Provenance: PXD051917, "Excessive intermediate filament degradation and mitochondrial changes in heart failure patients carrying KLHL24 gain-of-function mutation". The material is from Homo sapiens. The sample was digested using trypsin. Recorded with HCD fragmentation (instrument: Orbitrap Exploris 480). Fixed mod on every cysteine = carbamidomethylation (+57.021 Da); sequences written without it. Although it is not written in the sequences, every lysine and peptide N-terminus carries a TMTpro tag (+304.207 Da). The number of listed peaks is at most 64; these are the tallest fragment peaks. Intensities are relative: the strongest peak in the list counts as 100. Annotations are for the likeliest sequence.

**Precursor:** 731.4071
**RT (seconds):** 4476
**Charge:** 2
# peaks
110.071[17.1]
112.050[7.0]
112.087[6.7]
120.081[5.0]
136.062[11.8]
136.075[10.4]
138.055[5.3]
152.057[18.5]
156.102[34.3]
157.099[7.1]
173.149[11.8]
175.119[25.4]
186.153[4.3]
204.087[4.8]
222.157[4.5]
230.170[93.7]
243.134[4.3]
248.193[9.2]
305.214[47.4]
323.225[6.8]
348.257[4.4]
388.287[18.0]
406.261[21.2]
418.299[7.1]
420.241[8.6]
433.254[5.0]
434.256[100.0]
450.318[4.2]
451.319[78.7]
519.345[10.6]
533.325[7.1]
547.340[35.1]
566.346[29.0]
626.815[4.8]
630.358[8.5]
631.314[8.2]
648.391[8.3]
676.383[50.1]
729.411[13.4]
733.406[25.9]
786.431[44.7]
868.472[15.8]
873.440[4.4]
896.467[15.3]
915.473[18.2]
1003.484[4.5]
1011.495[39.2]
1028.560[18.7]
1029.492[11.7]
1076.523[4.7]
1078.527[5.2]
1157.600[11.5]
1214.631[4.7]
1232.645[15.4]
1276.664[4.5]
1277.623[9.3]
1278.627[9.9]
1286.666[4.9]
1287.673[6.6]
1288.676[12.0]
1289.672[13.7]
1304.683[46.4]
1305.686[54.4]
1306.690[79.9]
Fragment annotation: b(1) = 434.26, y(1) = 451.32, b(3) = 676.38, tag ion = 305.21, y(4) = 786.43, b(6) = 1011.50, b(2) = 547.34, y(2) = 566.35, b(4) = 733.41, a(1) = 406.26, y(6) = 1028.56, y(5) = 915.47, a(5) = 868.47, b(5) = 896.47, y(3) = 729.41, a(2) = 519.35, Y immonium = 136.08, a(3) = 648.39, internal LE = 243.13
Sequence: ELEGYDK 99%
Modified residues: only the fixed ones
Elemental formula: C53[13C]14H106N10[15N]4O21
Theoretical neutral mass: 1460.8008 Da
Precursor error: -0.8 ppm
Bond coverage: 6 of 6
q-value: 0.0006
Source protein: Leucine-rich repeat-containing protein 57 (LRRC57, Q8N9N7)
Position in protein: 220-226
Taxon: Homo sapiens
Neutral mass: 1460.800 Da